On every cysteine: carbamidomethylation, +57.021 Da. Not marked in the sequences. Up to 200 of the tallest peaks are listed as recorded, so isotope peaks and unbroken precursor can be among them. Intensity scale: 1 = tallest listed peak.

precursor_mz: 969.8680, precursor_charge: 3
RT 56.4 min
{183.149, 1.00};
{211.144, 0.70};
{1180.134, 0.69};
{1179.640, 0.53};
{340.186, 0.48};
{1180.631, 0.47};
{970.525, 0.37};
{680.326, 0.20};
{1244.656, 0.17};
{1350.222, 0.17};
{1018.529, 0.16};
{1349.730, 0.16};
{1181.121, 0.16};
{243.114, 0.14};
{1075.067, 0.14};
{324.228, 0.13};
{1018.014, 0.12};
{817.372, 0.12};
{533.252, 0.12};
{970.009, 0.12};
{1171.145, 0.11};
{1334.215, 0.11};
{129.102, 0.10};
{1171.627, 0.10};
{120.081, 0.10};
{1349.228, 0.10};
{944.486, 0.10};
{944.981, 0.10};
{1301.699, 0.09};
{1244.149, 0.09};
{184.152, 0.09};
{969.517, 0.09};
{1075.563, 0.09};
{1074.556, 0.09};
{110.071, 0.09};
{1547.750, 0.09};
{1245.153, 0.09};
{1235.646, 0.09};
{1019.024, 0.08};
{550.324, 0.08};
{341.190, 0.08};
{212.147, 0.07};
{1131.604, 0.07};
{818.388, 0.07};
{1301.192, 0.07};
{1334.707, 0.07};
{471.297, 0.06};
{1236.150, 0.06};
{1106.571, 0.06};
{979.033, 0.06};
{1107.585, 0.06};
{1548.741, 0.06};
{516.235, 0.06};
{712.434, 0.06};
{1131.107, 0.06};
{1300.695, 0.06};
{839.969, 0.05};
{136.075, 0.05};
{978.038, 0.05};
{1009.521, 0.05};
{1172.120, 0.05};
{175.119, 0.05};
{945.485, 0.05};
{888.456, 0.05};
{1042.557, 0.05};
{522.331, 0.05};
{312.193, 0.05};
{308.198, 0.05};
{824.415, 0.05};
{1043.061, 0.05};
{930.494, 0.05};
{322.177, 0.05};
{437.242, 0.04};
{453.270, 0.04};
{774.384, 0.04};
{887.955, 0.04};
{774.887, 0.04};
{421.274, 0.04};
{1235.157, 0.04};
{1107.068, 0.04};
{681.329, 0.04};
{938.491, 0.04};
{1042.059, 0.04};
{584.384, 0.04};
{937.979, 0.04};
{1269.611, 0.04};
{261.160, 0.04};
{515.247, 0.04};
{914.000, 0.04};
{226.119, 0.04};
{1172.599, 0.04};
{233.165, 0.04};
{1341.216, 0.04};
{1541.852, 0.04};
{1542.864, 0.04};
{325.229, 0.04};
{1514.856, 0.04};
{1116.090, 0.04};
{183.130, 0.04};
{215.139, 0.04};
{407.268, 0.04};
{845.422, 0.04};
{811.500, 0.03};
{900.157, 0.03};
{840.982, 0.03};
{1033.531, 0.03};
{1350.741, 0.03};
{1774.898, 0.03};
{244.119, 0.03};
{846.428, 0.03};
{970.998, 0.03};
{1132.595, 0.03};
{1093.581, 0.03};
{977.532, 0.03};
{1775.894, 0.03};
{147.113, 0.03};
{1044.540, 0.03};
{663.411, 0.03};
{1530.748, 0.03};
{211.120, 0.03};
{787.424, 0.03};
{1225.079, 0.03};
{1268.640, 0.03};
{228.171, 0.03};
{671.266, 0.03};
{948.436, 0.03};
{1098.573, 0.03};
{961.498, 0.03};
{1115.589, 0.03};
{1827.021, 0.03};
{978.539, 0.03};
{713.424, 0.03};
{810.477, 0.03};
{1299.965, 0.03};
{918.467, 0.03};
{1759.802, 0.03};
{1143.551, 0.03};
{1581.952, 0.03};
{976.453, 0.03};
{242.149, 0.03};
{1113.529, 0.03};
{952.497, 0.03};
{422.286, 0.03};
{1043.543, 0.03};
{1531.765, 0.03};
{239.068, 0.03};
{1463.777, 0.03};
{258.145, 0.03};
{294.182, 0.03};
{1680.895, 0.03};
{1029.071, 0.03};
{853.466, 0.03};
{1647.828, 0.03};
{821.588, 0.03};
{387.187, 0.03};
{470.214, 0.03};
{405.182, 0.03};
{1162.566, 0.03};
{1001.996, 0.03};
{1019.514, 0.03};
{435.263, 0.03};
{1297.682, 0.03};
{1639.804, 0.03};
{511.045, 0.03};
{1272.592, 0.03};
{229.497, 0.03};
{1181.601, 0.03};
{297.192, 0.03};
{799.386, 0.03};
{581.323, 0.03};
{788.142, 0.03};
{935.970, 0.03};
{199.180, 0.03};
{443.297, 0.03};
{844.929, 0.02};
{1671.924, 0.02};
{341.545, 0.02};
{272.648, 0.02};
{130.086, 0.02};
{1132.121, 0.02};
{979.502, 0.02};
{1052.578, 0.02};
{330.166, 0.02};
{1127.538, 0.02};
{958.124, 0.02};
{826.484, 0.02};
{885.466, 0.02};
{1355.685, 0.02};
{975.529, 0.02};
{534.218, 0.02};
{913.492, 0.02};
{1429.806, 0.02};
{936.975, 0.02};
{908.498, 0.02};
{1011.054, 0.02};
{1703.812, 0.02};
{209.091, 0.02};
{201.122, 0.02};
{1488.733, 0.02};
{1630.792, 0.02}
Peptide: PLPLEPLLFLQVPRSNYLHFQEEK
Conf.: 99%
Modifications: none
Formula: C138H211N33O36
Mass error: +4.4 ppm
Intensity explained: 62%
Fragment annotation:
- 147.113: y1 +K
- 533.252: y4 +QEE
- 680.326: y5 +F
- 817.372: y6 +H
- 1547.750: y12
- 774.384: y12++
- 1774.898: y14 +QV
- 887.955: y14++
- 944.486: y15++ +L
- 1018.014: y16++ +F
- 1074.556: y17++ +L
- 1131.107: y18++ +L
- 1179.640: y19++ +P
- 1244.149: y20++ +E
- 1300.695: y21++ +L
- 1349.228: y22++ +P
- 211.144: b2 +PL
- 308.198: b3 +P
- 421.274: b4 +L
- 550.324: b5 +E
- 129.102: y1-H2O
- 130.086: y1-NH3
- 258.145: y2-H2O
- 387.187: y3-H2O
- 515.247: y4-H2O
- 516.235: y4-NH3
- 799.386: y6-H2O
- 1530.748: y12-NH3
- 935.970: y15-NH3++
- 1009.521: y16-NH3++
- 1235.157: y20-H2O++
- 1235.646: y20-NH3++
- 183.149: a2
- 522.331: a5
- 233.165: int(LF-CO)
- 242.149: int(LQ)
- 261.160: int(LF)
- 322.177: int(PLE-H2O)
- 324.228: int(LPL)
- 340.186: int(PLE)
- 341.190: int(PRS)
- 437.242: int(PLEP)
- 453.270: int(LPLE)
- 471.297: int(PLLF)
- 534.218: int(FQEE)
- 584.384: int(PLLFL)
- 663.411: int(PLEPLL)
- 712.434: int(PLLFLQ)
- 110.071: immonium H
- 120.081: immonium F
- 136.075: immonium Y
- 184.152: a2 13C
- 212.147: b2 13C
- 325.229: int(LPL) 13C
- 681.329: y5 13C
- 774.887: y12++ 13C
- 888.456: y14++ 13C
- 944.981: y15++ 13C
- 945.485: y15++ 13C2
- 1075.067: y17++ 13C
- 1075.563: y17++ 13C2
- 1131.604: y18++ 13C
- 1180.134: y19++ 13C
- 1180.631: y19++ 13C2
- 1236.150: y20-NH3++ 13C
- 1244.656: y20++ 13C
- 1245.153: y20++ 13C2
- 1301.192: y21++ 13C
- 1301.699: y21++ 13C2
- 1349.730: y22++ 13C
- 1350.222: y22++ 13C2
- 1548.741: y12 13C
- 1775.894: y14 13C

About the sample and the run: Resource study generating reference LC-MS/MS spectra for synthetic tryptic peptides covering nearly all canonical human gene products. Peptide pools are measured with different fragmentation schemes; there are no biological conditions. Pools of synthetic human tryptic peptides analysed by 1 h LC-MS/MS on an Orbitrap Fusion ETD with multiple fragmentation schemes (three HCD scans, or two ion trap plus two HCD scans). The sample: run type: standard. Ion dissociation was performed by HCD. Source: synthetic peptides.